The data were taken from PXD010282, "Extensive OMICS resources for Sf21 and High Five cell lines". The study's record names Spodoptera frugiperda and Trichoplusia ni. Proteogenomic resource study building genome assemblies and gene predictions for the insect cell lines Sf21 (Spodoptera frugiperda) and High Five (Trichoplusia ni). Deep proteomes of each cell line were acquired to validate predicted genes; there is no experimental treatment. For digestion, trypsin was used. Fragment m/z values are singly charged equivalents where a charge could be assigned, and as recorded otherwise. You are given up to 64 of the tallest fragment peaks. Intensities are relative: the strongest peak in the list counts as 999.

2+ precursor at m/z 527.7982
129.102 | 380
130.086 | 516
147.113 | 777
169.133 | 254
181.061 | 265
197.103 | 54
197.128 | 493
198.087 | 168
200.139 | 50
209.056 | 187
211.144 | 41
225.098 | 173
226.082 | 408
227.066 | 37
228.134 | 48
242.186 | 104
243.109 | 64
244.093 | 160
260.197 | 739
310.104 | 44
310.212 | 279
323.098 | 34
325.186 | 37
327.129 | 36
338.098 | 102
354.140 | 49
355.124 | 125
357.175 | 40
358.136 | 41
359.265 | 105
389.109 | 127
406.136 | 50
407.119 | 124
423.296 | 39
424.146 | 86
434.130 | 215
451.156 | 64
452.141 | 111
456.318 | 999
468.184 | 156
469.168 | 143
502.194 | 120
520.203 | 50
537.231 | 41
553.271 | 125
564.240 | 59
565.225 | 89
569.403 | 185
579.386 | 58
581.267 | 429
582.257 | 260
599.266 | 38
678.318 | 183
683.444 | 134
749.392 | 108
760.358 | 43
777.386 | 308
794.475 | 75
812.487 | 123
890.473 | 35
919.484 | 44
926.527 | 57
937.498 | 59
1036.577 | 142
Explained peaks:
y1+ +K 147.113
y2+ +I 260.197
y3+ +V 359.265
y4+ +P 456.318
y5+ +L 569.403
y6+ +N 683.444
y7+ +E 812.487
y8+ +N 926.527
b2+ +QN 243.109
y1-H2O+ 129.102
y1-NH3+ 130.086
y2-H2O+ 242.186
y7-H2O+ 794.475
b2-H2O+ 225.098
b2-NH3+ 226.082
b3-H2O+ 354.140
b3-NH3+ 355.124
b4-H2O+ 468.184
b4-NH3+ 469.168
b5-H2O+ 581.267
b5-NH3+ 582.257
b6-H2O+ 678.318
b7-H2O+ 777.386
b8-H2O+ 890.473
int PV-CO 169.133
int PV 197.128
int NL-CO 200.139
int LP 211.144
int NL 228.134
int NE 244.093
int LPV 310.212
int NLP 325.186
int ENL 357.175
int NEN 358.136
int LPVI 423.296
Putative IDs: {"QNENLPVIK": "very high"}
Modifications: none
Elemental formula: C46H79N13O15
Calculated monoisotopic mass: 1053.5819 Da
Mass error: -0.0 ppm
Backbone bonds with an ion: 8 of 8
Protein match: Importin-5 (LOC118262844, A0A2H1V8C6)
Neutral mass: 1053.582 Da
Order taken from the database: none